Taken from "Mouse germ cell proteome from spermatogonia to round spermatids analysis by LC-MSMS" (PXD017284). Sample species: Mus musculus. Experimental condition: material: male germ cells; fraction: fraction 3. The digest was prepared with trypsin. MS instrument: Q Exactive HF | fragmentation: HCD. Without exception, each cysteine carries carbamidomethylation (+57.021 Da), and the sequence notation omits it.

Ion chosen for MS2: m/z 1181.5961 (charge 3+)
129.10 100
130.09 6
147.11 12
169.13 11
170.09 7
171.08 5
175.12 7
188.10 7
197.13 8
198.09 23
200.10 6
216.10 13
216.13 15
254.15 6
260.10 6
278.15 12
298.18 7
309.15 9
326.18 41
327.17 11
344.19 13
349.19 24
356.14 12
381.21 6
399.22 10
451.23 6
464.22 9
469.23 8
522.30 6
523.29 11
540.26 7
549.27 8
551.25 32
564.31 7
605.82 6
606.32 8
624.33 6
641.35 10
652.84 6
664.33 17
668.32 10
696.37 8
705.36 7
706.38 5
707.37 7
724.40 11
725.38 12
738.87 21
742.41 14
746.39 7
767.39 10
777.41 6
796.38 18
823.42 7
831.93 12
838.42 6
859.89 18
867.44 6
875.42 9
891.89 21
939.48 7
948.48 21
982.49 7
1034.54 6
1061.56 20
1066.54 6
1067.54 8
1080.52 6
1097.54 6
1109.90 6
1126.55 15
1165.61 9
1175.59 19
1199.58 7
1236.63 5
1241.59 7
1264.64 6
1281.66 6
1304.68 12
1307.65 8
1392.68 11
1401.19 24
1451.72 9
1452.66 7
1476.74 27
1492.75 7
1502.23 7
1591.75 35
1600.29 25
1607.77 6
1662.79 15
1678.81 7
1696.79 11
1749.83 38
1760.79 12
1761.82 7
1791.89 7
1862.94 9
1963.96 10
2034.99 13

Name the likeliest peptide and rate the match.
1. QSKPVTTPEEIAQVATISAN[+0.9840]GDKDIGNIISDAMK, probability 99%

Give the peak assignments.
- y_1-H2O, 129.10
- y_1-NH3, 130.09
- y_1, 147.11
- internal PV-CO, 169.13
- a_2, 188.10
- internal PV, 197.13
- b_2-H2O, 198.09
- internal AQ, 200.10
- b_2, 216.10
- internal SK, 216.13
- y_2, 278.15
- internal PVT, 298.18
- b_3-H2O, 326.18
- b_3-NH3, 327.17
- b_3, 344.19
- y_3, 349.19
- internal PEE, 356.14
- internal PVTT, 399.22
- y_4, 464.22
- internal PEEI, 469.23
- b_5-H2O, 522.30
- b_5-NH3, 523.29
- b_10-H2O++, 540.26
- b_10++, 549.27
- y_5, 551.25
- b_11++, 605.82
- b_11++ iso1, 606.32
- b_6-NH3, 624.33
- y_12++, 652.84
- y_6, 664.33
- internal PEEIAQ, 668.32
- b_13-H2O++, 696.37
- b_13++, 705.36
- b_7-H2O, 724.40
- b_7-NH3, 725.38
- y_14++, 738.87
- b_7, 742.41
- b_14-NH3++, 746.39
- y_7, 777.41
- y_15++, 796.38
- y_17++, 875.42
- y_9, 948.48
- y_19++, 982.49
- y_10, 1061.56
- y_21++, 1067.54
- b_10-NH3, 1080.52
- b_10, 1097.54
- y_32+++, 1109.90
- parent-H2O+++, 1175.59
- b_12-NH3, 1264.64
- b_12, 1281.66
- y_12, 1304.68
- b_13-NH3, 1392.68
- y_27++, 1401.19
- y_28++, 1451.72
- y_14, 1476.74
- y_29++, 1502.23
- y_15, 1591.75
- y_31++, 1600.29
- y_16, 1662.79
- y_17, 1749.83
- y_19, 1963.96
- y_20, 2034.99